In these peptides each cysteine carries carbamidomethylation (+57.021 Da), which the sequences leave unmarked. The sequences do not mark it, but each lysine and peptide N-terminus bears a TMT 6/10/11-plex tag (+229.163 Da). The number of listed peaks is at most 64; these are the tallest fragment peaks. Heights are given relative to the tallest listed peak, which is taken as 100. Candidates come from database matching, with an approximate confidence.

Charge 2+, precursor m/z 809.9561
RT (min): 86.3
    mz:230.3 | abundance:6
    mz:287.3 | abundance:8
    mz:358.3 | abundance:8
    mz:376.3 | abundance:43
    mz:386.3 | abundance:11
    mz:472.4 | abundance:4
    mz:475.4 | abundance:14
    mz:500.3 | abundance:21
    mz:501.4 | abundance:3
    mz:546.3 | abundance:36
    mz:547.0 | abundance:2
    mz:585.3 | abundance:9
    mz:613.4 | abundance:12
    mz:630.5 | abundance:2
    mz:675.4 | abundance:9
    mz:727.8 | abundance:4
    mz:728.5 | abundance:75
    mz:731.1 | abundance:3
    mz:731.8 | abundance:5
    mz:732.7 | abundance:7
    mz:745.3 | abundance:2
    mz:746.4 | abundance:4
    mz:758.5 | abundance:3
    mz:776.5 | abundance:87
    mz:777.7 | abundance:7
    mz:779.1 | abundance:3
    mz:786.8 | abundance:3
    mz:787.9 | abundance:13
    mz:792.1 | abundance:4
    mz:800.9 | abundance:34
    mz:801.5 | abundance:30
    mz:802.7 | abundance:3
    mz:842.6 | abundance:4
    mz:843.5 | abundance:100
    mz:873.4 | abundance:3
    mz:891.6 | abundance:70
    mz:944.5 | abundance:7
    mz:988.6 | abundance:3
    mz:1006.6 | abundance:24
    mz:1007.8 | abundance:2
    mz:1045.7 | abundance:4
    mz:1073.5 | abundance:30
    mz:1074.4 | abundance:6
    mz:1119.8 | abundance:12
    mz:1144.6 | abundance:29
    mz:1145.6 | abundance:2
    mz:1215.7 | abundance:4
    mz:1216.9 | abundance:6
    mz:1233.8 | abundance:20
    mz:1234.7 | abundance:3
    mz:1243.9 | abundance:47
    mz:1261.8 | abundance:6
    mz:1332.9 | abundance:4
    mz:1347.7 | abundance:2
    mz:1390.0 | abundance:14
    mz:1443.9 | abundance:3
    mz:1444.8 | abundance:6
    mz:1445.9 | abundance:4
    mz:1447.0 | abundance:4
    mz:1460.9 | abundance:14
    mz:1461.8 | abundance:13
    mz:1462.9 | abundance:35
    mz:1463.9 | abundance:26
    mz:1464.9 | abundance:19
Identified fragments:
376.3	y_1 +K
475.4	y_2 +V
546.3	y_3 +A
675.4	y_4 +E
776.5	y_5 +T
891.6	y_6 +D
1006.6	y_7 +D
1119.8	y_8 +L
1233.8	y_9 +N
1332.9	y_10 +V
287.3	b_1 +G
386.3	b_2 +V
500.3	b_3 +N
613.4	b_4 +L
728.5	b_5 +D
843.5	b_6 +D
944.5	b_7 +T
1073.5	b_8 +E
1144.6	b_9 +A
758.5	y_5-18
873.4	y_6-18
988.6	y_7-18
472.4	a_3
585.3	a_4
1045.7	a_8
800.9	prec-18^2
501.4	b_3 isotope
1074.4	b_8 isotope
1145.6	b_9 isotope
1234.7	y_9 isotope
Ranked matches:
#1 GVNLDDTEAVK (99%)
Modifications: only the fixed ones
Monoisotopic mass: 1617.8979 Da
Bonds covered: 10 of 10
Protein: (d)CMP kinase (PAPYR_1204, A0ABQ8USD4)
Taxon: Paratrimastix pyriformis
Measured neutral mass: 1617.898 Da
Stretches of unproven order: none

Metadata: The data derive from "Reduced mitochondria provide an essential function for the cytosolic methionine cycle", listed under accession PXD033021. Species: Paratrimastix pyriformis. Experimental condition: material: cells; tmt channels: differential centrifugation subcellular fractions (LOPIT). Digest: trypsin. Instrument used: Orbitrap Fusion. Fragmentation used: CID. The fragment scans are low resolution (about ±0.5 m/z).